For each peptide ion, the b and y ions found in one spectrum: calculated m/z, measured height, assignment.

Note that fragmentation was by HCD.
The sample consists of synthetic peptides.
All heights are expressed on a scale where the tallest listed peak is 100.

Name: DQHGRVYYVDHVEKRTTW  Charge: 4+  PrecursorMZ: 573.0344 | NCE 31
205.097 11 y1
244.093 13 b2
297.641 12 b5++
347.175 6 b6++
381.152 8 b3
428.707 9 b7++
457.546 8 b11+++
460.253 12 y7++
510.238 9 b8++
528.783 50 y8++
559.773 13 b9++
563.294 11 y4
586.296 5 y9++
617.286 42 b10++
628.315 4 b15+++
635.831 10 y10++
636.995 66 y15+++
682.682 100 y16+++
685.815 11 b11++
691.389 25 y5
717.362 16 y11++
798.894 7 y12++
820.431 75 y6
848.428 5 y13++
856.406 7 b7
919.500 30 y7
1056.558 4 y8
1118.538 4 b9

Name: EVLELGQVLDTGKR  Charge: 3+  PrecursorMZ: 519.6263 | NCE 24
175.119 1 y1
229.118 15 b2
288.659 1 y5++
342.202 2 b3
345.201 3 y6++
394.735 5 y7++
458.764 5 y8++
461.283 5 y4
471.245 2 b4
487.275 87 y9++
543.817 100 y10++
576.310 7 y5
608.338 67 y11++
664.880 70 y12++
689.394 10 y6
714.414 1 y13++
788.462 5 y7
973.543 2 y9

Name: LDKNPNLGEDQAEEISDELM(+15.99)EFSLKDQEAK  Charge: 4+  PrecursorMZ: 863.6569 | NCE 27
147.113 4 y1
218.150 7 y2
229.118 5 b2
357.213 5 b3
398.222 3 b7++
426.732 2 b8++
471.256 21 b4
475.251 7 y4
491.254 6 b9++
533.282 3 y9++
548.767 8 b10++
590.278 7 y5
597.804 2 y10++
612.796 11 b11++
648.315 15 b12++
671.321 5 y11++
682.352 12 b6
712.836 12 b13++
718.373 5 y6
727.863 9 y12++
777.358 17 b14++
792.385 11 y13++
795.436 20 b7
831.457 4 y7
833.900 7 b15++
849.898 23 y14++
893.414 100 y15++
918.489 12 y8
924.092 3 y24+++
949.956 49 y16++
981.500 8 b9
994.457 7 y26+++
1014.478 49 y17++
1065.557 4 y9
1078.999 50 y18++
1096.527 13 b10
1114.517 34 y19++
1178.547 4 y20++
1194.600 5 y10
1224.585 5 b11
1236.060 6 y21++
1295.623 4 b12
1329.092 4 y23++
1341.635 3 y11
1424.665 2 b13

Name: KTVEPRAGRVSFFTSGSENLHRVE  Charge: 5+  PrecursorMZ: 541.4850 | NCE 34
148.060 27 y1
230.150 3 b2
247.129 7 y2
270.648 44 y4++
327.190 24 y5++
384.212 17 y6++
403.230 38 y3
443.586 1 b12+++
448.733 4 y7++
458.261 10 b4
492.249 7 y8++
492.609 2 b13+++
520.760 5 y9++
526.291 5 b14+++
540.289 100 y4
555.302 3 b15+++
564.276 7 y10++
574.309 9 b16+++
603.320 7 b17+++
614.799 7 y11++
641.322 7 y17+++
646.334 4 b18+++
653.373 20 y5
665.001 1 y18+++
684.348 4 b19+++
688.334 2 y12++
749.386 2 y20+++
767.416 17 y6
832.449 3 b15++
854.918 4 y15++
860.960 4 b16++
896.458 8 y7
904.476 3 b17++
961.479 2 y17++
968.997 4 b18++
1026.019 1 b19++

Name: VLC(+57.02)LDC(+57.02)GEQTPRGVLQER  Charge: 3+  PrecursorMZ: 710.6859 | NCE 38
175.119 48 y1
213.160 22 b2
304.162 5 y2
373.190 18 b3
432.220 5 y3
477.778 17 y8++
528.301 7 y9++
545.304 10 y4
592.331 21 y10++
644.373 3 y5
656.852 7 y11++
685.363 31 y12++
701.394 16 y6
765.378 100 y13++
822.892 66 y14++
879.434 36 y15++
913.948 1 b16++
954.548 2 y8
959.449 36 y16++
1015.991 4 y17++

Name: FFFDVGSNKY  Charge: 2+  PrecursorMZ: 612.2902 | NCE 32
182.081 7 y1
295.144 66 b2
310.176 17 y2
334.174 2 y6++
424.219 13 y3
442.213 4 b3
511.251 12 y4
557.239 14 b4
568.273 48 y5
656.308 2 b5
667.341 46 y6
713.329 3 b6
782.368 44 y7
929.436 100 y8
1076.505 16 y9